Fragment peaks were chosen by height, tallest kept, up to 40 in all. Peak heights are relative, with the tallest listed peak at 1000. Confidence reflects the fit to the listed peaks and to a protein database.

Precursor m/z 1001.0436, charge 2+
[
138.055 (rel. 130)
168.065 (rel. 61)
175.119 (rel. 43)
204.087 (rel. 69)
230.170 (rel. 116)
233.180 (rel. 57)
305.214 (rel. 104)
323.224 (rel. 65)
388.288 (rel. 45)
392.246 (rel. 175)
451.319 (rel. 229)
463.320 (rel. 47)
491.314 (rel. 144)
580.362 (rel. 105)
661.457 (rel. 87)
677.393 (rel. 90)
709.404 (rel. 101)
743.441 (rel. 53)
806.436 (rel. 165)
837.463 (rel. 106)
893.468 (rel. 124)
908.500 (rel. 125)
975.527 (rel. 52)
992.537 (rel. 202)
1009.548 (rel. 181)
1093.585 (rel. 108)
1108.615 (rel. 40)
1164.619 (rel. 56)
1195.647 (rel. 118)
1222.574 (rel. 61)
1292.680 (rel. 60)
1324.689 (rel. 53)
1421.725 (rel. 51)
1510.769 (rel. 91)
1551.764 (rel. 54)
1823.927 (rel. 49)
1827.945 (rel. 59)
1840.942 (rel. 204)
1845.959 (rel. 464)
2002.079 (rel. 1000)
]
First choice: [+304.2071]-SVWQ[+0.9840]SVTAQEEK[+304.2071]
P(correct): 0.99
Mass error: +0.7 ppm | Share of listed intensity explained: 48% | Cleavages seen: 11 of 11 | Protein's organism: Python bivittatus | Observed mass: 2000.073 Da
Labelled peaks:
451.32  y1
992.54  b6
1009.55  y6
392.25  b1
806.44  b4
491.31  b2
908.50  y5
893.47  b5
1195.65  y8
1093.59  b7
837.46  y4
580.36  y2
305.21  whole tag
709.40  y3
1510.77  y10
677.39  b3
1292.68  b9
1164.62  b8
1324.69  y9
1421.73  b10
463.32  a2
1108.62  y7

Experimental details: Material from Python bivittatus was analysed. Experimental condition: material: heart ventricle tissue; mixed: pooled feeding timepoints (TMT multiplex). The enzyme used for digestion was trypsin. Instrument: Q Exactive HF-X. Note that fragments of known charge are reported as if singly charged.